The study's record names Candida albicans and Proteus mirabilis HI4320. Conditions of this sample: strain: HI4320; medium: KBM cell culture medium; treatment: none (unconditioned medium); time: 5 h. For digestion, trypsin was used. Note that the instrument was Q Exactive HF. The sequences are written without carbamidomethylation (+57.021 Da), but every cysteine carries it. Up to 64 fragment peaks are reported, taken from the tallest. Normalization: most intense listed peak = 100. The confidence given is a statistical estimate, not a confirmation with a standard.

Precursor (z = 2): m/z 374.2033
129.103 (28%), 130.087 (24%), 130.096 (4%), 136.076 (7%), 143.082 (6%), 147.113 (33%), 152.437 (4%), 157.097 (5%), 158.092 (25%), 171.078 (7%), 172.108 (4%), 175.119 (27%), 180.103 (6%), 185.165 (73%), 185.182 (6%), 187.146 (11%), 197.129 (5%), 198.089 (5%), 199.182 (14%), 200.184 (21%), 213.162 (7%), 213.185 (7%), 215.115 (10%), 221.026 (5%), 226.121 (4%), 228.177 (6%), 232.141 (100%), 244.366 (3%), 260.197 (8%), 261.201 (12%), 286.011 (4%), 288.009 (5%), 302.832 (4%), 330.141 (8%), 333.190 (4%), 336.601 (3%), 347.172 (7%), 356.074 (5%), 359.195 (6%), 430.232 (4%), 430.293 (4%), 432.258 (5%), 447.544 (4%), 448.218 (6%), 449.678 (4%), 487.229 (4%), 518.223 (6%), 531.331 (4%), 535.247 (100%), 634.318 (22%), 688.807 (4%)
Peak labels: y1 (175.119), y2 (232.141), y3 (347.172), y4 (448.218), y5 (535.247), y6 (634.318), b2 (213.162), y1-NH3 (158.092), y2-NH3 (215.115), y3-NH3 (330.141), y5-NH3 (518.223), a2 (185.165)
Leading candidate: LVSTDGR
Est. probability: 99%
Modified residues: none | Calculated mass: 746.3923 Da | Matched intensity: 57% | Bond coverage: 6 of 6 | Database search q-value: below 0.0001 | From protein: Tol-Pal system protein TolB (tolB, B4ESS4) | Species: Proteus mirabilis